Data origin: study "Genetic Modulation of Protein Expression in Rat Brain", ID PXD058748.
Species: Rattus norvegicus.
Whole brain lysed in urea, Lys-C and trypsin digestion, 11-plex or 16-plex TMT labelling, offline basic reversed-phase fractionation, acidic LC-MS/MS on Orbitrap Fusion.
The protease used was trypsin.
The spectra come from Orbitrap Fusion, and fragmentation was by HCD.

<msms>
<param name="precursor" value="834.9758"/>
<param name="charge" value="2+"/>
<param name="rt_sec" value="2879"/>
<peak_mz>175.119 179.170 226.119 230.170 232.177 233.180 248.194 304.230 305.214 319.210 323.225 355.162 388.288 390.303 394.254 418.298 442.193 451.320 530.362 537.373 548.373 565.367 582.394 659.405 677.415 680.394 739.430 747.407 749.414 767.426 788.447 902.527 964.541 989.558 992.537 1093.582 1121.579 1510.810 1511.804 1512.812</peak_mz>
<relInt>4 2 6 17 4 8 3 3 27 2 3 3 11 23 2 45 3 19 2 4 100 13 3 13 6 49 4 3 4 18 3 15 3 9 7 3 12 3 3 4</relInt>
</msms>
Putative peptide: (tmtpro)-LFDSPQEPK(tmtpro), 99%
Chemical formula: C64[13C]14H123N13[15N]4O22
Monoisotopic mass: 1667.9380 Da
Bonds covered: 7 of 8
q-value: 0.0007
Taxon: Rattus norvegicus
Neutral mass: 1667.937 Da
Fragment matches: 548.373 y2, 680.394 b3, 418.298 b1, 305.214 tag ion, 390.303 a1, 451.320 y1, 767.426 b4, 902.527 y5, 659.405 y3-H2O, 565.367 b2, 1121.579 b7, 989.558 y6, 992.537 b6, 677.415 y3, 226.119 internal PQ, 537.373 a2, 739.430 a4, 749.414 b4-H2O, 355.162 internal PQE, 1093.582 a7, 788.447 y4-NH3, 964.541 a6, 442.193 internal SPQE, 530.362 y2-H2O